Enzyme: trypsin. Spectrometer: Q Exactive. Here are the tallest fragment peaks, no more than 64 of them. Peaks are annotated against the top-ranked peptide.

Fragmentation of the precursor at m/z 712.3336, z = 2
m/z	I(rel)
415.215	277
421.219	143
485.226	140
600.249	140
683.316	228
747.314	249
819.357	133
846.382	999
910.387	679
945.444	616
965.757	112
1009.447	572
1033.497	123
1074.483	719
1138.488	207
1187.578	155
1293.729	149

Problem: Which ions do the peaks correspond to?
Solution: 415.215 b4+ | 421.219 y3-CH4SO+ | 485.226 y3+ | 600.249 y4+ | 683.316 y5-CH4SO+ | 747.314 y5+ | 846.382 y6-CH4SO+ | 910.387 y6+ | 945.444 y7-CH4SO+ | 1009.447 y7+ | 1138.488 y8+ | 1187.578 y9-CH4SO+

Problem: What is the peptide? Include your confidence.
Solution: TALEVYFDYM[Oxidation]R - 99%

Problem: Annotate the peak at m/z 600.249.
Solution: The signal at m/z 600.249 is annotated y4+: the last 4 residues (DYMR), charge 1+.

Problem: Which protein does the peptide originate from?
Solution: Beta-amylase 2, chloroplastic (BAM2, O65258), residues 232 to 242 (shared; other genes: 4).